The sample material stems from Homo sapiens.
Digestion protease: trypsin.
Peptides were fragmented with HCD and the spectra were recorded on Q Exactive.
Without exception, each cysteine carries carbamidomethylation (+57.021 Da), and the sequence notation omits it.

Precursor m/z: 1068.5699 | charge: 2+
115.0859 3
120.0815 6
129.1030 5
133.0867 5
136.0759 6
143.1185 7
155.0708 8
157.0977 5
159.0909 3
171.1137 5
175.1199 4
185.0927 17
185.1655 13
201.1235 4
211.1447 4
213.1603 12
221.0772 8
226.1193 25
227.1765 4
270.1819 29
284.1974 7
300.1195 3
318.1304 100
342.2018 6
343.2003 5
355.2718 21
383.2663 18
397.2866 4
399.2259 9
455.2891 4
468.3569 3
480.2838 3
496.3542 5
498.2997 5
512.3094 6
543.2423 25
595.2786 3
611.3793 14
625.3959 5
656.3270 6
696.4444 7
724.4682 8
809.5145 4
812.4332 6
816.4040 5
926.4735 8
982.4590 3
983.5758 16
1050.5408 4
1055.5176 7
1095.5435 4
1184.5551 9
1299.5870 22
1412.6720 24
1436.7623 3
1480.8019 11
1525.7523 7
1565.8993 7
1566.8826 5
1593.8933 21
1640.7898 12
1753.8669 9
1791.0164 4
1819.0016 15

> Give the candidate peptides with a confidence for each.
1. LVGILDILDEENRLPQPSD, high

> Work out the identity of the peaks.
129.1030 internal-VG-CO | 143.1185 internal-GI-CO | 157.0977 internal-VG | 171.1137 internal-GI | 185.0927 internal-PS | 185.1655 a2 | 211.1447 internal-LP | 213.1603 b2 | 221.0772 y2 | 226.1193 internal-PQ | 227.1765 internal-IL | 270.1819 b3 | 284.1974 internal-GIL | 300.1195 y3-H2O | 318.1304 y3 | 342.2018 internal-ILD | 355.2718 a4 | 383.2663 b4 | 399.2259 internal-GILD | 455.2891 internal-ILDI | 468.3569 a5 | 496.3542 b5 | 543.2423 y5 | 611.3793 b6 | 656.3270 y6 | 724.4682 b7 | 812.4332 y7 | 926.4735 y8 | 1055.5176 y9 | 1184.5551 y10 | 1299.5870 y11 | 1412.6720 y12 | 1480.8019 b13 | 1525.7523 y13 | 1565.8993 a14 | 1593.8933 b14 | 1640.7898 y14 | 1753.8669 y15 | 1791.0164 a16 | 1819.0016 b16